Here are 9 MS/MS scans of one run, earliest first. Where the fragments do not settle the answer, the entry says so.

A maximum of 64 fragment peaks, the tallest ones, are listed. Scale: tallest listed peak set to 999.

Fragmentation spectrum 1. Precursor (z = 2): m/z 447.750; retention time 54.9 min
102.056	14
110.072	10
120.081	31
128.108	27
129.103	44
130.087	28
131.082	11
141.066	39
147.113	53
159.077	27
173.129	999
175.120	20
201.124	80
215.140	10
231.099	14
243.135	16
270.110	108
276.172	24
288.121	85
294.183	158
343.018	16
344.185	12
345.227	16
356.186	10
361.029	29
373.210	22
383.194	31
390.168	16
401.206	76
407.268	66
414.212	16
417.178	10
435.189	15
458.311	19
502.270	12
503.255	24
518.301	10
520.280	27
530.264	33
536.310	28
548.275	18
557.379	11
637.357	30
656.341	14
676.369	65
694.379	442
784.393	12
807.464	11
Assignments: y1+ 147.113, y2+ 294.183, y3+ 407.268, y4+ 536.310, y5+ 637.357, y6+ 694.379, y7+ 807.464, b2+ 201.124, y1-H2O+ 129.103, y1-NH3+ 130.087, y2-H2O+ 276.172, y4-H2O+ 518.301, y6-H2O+ 676.369, a2+ 173.129, int(GT-CO) 131.082, int(GT-H2O) 141.066, int(GT) 159.077, int(EL-CO) 215.140, int(TE) 231.099, int(EL) 243.135, int(GTE-H2O) 270.110, int(GTE) 288.121, int(TEL) 344.185, int(LGTE) 401.206, imm E 102.056, imm F 120.081
Rank 1: SLGTELFK (confidence 99%)
PTMs: none
Calculated mass: 893.4858 Da
Share of listed intensity explained: 86%

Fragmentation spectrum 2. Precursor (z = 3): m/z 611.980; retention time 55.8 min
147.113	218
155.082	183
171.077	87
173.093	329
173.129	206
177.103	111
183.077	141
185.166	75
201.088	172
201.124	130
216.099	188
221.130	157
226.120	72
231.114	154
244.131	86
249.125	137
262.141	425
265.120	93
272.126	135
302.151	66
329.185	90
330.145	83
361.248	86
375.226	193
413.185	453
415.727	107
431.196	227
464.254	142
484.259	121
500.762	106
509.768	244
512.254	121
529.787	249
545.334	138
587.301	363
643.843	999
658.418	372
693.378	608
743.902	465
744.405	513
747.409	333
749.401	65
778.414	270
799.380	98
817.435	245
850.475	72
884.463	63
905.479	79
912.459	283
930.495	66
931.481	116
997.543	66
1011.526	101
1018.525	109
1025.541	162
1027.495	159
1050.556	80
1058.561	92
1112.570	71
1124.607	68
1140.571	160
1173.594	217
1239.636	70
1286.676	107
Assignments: y1+ 147.113, y2+ 262.141, y3+ 375.226, y5+ 545.334, y9+ 1058.561, y9++ 529.787, y10+ 1173.594, y10++ 587.301, y11+ 1286.676, y11++ 643.843, y12++ 693.378, y13++ 743.902, y14++ 817.435, b2+ 201.088, y2-H2O+ 244.131, b2-H2O+ 183.077, b3-H2O+ 330.145, b4-H2O+ 431.196, a2+ 173.093, int(TV-CO) 173.129, int(TV) 201.124, int(FT-CO) 221.130, int(FT-H2O) 231.114, int(FT) 249.125, y13++ isotope 744.405
Rank 1: EAFTVIDQNRDGIIDK (confidence 99%)
PTMs: none
Calculated mass: 1832.9268 Da
Share of listed intensity explained: 55%

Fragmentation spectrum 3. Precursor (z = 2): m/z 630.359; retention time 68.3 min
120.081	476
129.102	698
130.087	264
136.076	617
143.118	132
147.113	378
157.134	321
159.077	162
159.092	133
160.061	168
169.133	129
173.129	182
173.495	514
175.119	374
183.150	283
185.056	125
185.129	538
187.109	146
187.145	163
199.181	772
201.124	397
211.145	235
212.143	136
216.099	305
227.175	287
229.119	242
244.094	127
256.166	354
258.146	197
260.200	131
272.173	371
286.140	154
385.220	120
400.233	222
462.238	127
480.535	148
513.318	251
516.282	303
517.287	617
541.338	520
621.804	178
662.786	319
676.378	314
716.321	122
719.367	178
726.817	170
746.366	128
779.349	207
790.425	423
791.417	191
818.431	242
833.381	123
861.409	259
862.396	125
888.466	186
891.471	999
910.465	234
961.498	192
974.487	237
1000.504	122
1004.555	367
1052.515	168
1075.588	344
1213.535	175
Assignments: y1+ 175.119, y2+ 272.173, y3+ 400.233, y4+ 513.318, y5+ 676.378, y6+ 790.425, y7+ 891.471, y8+ 1004.555, y9+ 1075.588, b2+ 185.129, b3+ 256.166, a2+ 157.134, imm Y 136.076
Rank 1: LAALTNYLQPR (confidence 99%)
PTMs: none
Calculated mass: 1258.7034 Da
Share of listed intensity explained: 31%

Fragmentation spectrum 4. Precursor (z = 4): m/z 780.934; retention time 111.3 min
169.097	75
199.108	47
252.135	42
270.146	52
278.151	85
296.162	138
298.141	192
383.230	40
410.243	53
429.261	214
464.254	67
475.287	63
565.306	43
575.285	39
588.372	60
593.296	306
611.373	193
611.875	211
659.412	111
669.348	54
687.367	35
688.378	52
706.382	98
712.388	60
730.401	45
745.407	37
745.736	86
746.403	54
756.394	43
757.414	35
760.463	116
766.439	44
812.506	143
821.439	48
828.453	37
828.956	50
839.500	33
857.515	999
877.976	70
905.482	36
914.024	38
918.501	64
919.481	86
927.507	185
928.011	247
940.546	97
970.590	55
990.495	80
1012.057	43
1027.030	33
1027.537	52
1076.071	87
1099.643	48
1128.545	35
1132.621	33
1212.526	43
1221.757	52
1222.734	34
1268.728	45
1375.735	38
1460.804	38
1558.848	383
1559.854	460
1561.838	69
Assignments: y4+ 475.287, y5+ 588.372, y6+ 659.412, y7+ 760.463, y8+ 857.515, y8++ 429.261, y9+ 970.590, y10+ 1099.643, b6+ 756.394, b8+ 990.495, b12++ 730.401, b13+ 1558.848, b14++ 828.453, b16++ 927.507, b19++ 1076.071, b20++ 1132.621, b22+++ 821.439, y8-H2O+ 839.500, b16-H2O++ 918.501, int(PA) 169.097, int(PT) 199.108, int(TPA-H2O) 252.135, int(TPA) 270.146, int(PPT-H2O) 278.151, int(PPT) 296.162, int(PAE) 298.141, int(IPTA) 383.230, int(PPTPA) 464.254, int(PPTPAE) 593.296, b14++ isotope 828.956, b16++ isotope 928.011, b13+ isotope 1559.854
Rank 1: LATFWHYAKVELVPPTPAEIPTAIQSLK (confidence 90%)
PTMs: none
Calculated mass: 3119.7059 Da
Share of listed intensity explained: 69%

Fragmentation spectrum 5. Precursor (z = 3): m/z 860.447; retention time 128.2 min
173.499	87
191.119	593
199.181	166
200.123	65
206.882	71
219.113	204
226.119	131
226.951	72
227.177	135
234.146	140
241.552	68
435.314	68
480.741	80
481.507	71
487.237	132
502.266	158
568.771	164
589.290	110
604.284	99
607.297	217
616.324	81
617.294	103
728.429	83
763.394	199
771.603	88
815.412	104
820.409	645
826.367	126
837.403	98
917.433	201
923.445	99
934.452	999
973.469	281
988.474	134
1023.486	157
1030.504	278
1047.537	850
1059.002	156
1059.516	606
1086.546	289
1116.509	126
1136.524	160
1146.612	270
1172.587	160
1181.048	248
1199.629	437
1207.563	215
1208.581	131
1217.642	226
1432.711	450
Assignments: y5+ 607.297, y7+ 763.394, y8+ 820.409, y9+ 934.452, y10+ 1047.537, y11+ 1146.612, y12+ 1217.642, b2+ 227.177, b9+ 1086.546, b10+ 1199.629, y5-H2O+ 589.290, y9-NH3+ 917.433, y10-NH3+ 1030.504, a2+ 199.181, int(PQ) 226.119, int(LPQY) 502.266, int(PQYLD) 617.294
Rank 1: LLPQYLDQDLYAVINGGVEETTK (confidence 99%)
PTMs: none
Calculated mass: 2578.3166 Da
Share of listed intensity explained: 50%

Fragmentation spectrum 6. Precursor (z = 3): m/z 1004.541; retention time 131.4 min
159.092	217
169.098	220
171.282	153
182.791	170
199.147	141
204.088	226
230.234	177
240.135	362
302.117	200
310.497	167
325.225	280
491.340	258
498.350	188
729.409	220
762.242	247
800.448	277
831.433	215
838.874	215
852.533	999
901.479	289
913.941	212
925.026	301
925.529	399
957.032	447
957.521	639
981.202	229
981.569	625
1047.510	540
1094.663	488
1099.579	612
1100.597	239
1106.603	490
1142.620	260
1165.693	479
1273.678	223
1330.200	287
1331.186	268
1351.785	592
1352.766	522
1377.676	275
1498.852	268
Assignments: y7+ 852.533, y8+ 981.569, y9+ 1094.663, y10+ 1165.693, y11+ 1351.785, y12+ 1498.852, y16++ 957.032, y19++ 1106.603, y24++ 1330.200, b2+ 169.098, b3+ 240.135, b12+ 1099.579, y16-CH4SO++ 925.026, int(PM[Oxidation]G) 302.117, imm W 159.092, y16-CH4SO++ isotope 925.529
Rank 1: APALGGSFVGLEPM[Oxidation]GLFWALEPEKPLLR (confidence 90%)
PTMs: oxidation on M14
Calculated mass: 3010.5990 Da
Share of listed intensity explained: 51%

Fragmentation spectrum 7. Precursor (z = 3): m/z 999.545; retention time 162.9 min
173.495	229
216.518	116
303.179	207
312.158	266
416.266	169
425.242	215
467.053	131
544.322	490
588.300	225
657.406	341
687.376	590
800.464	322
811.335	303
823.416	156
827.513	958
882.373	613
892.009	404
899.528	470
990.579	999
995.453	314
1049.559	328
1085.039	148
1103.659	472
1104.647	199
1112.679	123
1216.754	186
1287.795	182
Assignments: y2+ 303.179, y3+ 416.266, y4+ 544.322, y5+ 657.406, y7+ 827.513, y8+ 990.579, y9+ 1103.659, y10+ 1216.754, y11+ 1287.795, y16++ 892.009, y19++ 1049.559, b7+ 800.464, b8+ 899.528, int(PVD) 312.158, int(PVDI) 425.242, int(PVDIYV) 687.376
Rank 1: IVPVDIYVPGC[Carboxymethyl]PPTAEALLYGILQLQR (confidence 90%)
PTMs: carboxymethylation on C11
Calculated mass: 2995.6093 Da
Share of listed intensity explained: 72%

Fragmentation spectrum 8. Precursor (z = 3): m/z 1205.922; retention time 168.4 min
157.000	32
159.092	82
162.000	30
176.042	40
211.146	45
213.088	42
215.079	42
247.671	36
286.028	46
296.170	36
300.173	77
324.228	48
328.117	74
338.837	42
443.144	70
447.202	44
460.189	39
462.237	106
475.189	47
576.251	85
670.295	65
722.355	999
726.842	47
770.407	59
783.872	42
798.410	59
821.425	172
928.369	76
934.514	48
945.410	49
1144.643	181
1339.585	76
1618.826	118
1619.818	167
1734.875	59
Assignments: y3+ 462.237, y5+ 722.355, y6+ 821.425, y7+ 934.514, y9+ 1144.643, y13+ 1618.826, b9-NH3+ 928.369, b13-H2O+ 1339.585, int(PL) 211.146, int(PD) 213.088, int(IW) 300.173, int(PLL) 324.228, int(DPD) 328.117, int(DPDD) 443.144, int(PYW) 447.202, int(PDDF) 475.189, int(PYWE) 576.251, imm W 159.092, y13+ isotope 1619.818
Rank 1: SVAQDNTDNPDLSIIWIDPDDFPLLVPYWEK (confidence 60%) / other (confidence 40%)

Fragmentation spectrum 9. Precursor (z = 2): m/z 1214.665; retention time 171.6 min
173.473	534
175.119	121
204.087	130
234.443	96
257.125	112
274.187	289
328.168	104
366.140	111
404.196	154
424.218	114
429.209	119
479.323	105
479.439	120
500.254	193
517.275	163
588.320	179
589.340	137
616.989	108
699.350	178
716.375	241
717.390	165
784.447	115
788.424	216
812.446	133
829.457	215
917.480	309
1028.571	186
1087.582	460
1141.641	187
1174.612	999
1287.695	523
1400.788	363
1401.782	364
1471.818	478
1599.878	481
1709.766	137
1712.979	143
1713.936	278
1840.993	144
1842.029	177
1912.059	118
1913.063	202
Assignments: y1+ 175.119, y2+ 274.187, y5+ 589.340, y6+ 717.390, y7+ 788.424, y8+ 917.480, y10+ 1087.582, y11+ 1174.612, y12+ 1287.695, y13+ 1400.788, y14+ 1471.818, y15+ 1599.878, y16+ 1712.979, y17+ 1840.993, y18+ 1912.059, b4+ 404.196, b5+ 517.275, b6+ 588.320, b7+ 716.375, b8+ 829.457, b10+ 1028.571, b11+ 1141.641, b5-NH3+ 500.254, b7-NH3+ 699.350, b8-NH3+ 812.446, int(GAQ) 257.125, y13+ isotope 1401.782, y18+ isotope 1913.063
Rank 1: FGAQLAQIQALISGIEAQLSDVR (confidence 99%)
PTMs: none
Calculated mass: 2427.3122 Da
Share of listed intensity explained: 77%

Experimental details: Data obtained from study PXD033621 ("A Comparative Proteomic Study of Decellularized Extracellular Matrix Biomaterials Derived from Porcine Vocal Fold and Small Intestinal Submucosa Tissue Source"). Sample species: Sus scrofa. Digestion of the proteins employed trypsin. What were the spectra measured on? Orbitrap Fusion.